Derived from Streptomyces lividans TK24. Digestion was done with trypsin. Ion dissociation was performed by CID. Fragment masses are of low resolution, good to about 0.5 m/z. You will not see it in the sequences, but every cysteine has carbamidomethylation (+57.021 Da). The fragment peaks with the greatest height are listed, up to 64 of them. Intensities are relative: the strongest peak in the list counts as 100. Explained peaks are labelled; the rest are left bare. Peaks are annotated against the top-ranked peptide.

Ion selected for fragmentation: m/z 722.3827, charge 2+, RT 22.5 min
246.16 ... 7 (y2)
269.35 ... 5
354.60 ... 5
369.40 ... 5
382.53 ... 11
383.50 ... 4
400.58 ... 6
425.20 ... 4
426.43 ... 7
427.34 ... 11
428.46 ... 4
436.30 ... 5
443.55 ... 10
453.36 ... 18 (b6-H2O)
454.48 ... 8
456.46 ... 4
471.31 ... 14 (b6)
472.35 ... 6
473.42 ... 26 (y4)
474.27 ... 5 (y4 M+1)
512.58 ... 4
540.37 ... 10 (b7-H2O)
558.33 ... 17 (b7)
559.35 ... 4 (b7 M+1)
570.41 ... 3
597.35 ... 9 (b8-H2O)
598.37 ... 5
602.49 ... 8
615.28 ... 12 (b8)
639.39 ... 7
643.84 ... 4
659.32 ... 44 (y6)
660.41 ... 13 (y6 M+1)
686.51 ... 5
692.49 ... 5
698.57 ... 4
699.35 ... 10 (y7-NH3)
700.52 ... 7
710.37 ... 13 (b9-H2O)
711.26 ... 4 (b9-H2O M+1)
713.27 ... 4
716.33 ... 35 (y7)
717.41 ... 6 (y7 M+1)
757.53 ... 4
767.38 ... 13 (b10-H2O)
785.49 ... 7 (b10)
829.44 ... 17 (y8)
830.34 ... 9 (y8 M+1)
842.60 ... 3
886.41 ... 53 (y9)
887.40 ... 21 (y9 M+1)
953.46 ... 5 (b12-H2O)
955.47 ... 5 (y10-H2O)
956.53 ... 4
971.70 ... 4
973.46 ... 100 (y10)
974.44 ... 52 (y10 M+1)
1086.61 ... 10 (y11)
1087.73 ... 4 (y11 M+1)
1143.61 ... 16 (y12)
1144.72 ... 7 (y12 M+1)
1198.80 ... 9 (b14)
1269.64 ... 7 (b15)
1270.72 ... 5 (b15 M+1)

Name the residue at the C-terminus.
That is arginine (R).

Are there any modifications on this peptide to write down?
No reportable modification.

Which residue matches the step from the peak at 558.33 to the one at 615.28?
It works out to 56.95, which fits glycine (G) (residue mass 57.02).

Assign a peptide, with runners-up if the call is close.
1) ASAAGISGLGGENIAR 99%